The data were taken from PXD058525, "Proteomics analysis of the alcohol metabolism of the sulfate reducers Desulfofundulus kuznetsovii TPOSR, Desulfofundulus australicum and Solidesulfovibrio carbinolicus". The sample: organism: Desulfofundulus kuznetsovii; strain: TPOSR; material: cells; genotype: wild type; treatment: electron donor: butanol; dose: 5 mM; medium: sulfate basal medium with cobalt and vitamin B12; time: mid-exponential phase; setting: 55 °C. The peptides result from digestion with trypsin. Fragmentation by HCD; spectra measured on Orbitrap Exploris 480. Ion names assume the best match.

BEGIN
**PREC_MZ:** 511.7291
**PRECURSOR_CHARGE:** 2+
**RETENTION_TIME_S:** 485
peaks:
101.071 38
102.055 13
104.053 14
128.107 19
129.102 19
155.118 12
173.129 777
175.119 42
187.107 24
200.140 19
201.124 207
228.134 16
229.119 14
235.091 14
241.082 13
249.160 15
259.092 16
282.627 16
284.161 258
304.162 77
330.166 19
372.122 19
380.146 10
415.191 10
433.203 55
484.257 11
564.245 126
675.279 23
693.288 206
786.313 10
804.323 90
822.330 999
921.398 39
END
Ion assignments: 175.119 [y1] | 304.162 [y2] | 433.203 [y3] | 564.245 [y4] | 282.627 [y4^2] | 693.288 [y5] | 822.330 [y6] | 921.398 [y7] | 201.124 [b2] | 330.166 [b3] | 415.191 [y3-H2O] | 675.279 [y5-H2O] | 804.323 [y6-H2O] | 173.129 [a2] | 229.119 [internal-VE] | 241.082 [internal-EE-H2O] | 259.092 [internal-EE] | 102.055 [immonium E] | 104.053 [immonium M]
Best hit: TVEEMEER
Estimated probability: 99%
Molecular formula: C40H67N11O18S | Matched intensity: 85% | From protein: Trigger factor (tig, A0A1M6IYP4) | Observed mass: 1021.444 Da